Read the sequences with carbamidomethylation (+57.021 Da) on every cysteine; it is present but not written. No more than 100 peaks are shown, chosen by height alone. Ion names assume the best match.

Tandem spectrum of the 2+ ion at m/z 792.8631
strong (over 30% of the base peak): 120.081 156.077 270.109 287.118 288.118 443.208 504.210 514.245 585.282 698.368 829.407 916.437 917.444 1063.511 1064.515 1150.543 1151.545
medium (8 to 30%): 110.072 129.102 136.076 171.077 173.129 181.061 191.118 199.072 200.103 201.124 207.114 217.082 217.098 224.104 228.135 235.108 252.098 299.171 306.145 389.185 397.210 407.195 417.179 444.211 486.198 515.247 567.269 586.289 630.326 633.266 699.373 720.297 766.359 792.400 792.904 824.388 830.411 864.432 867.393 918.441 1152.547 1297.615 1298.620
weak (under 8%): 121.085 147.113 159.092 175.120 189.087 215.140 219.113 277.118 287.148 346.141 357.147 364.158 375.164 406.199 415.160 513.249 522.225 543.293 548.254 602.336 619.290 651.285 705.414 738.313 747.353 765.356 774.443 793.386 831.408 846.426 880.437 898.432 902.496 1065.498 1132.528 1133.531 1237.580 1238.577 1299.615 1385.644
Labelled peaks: y9+ 916.437, F immonium 120.081, y11+ 1150.543, y6+ 585.282, b3-H2O+ 270.109, y1+ 156.077, y2+ 287.118, y5+ 514.245, y4+ 443.208, y11+ iso1 1151.545, y10+ 1063.511, y7+ 698.368, y9+ iso1 917.444, b5-H2O+ 504.210, y10+ iso1 1064.515, y8+ 829.407, b2-H2O+ 199.072, y12+ 1297.615, int. FS 235.108, y7+ iso1 699.373, H immonium 110.072, b4-H2O+ 417.179, y6+ iso1 586.289, y12+ iso1 1298.620, y5+ iso1 515.247, y11+ iso2 1152.547, int. SAF 306.145, b2+ 217.082, y8+ iso1 830.411, y4+ iso1 444.211, y9+ iso2 918.441, int. FS-CO 207.114, int. FS-H2O 217.098, int. AAG 200.103, int. AGV 228.135, int. AF-CO 191.118, int. AAGV 299.171, b5+ 522.225, int. AF 219.113, y11-H2O+ iso1 1133.531, a2+ 189.087, b6-H2O+ 651.285, F immonium iso1 121.085, b7-H2O+ 738.313, y9-H2O+ 898.432, y12+ iso2 1299.615, y8+ iso2 831.408, y11-H2O+ 1132.528
Assignment: ESAFSFSMLAAGVMH
ID confidence: secure, 99%
Other possibilities: none
Monoisotopic mass: 1583.7112 Da
Share of listed intensity explained: 73%
Backbone bonds with an ion: 12 of 14
Organism: Homo sapiens
Neutral mass: 1583.712 Da

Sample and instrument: organism=Homo sapiens. Peptide fragmentation: HCD.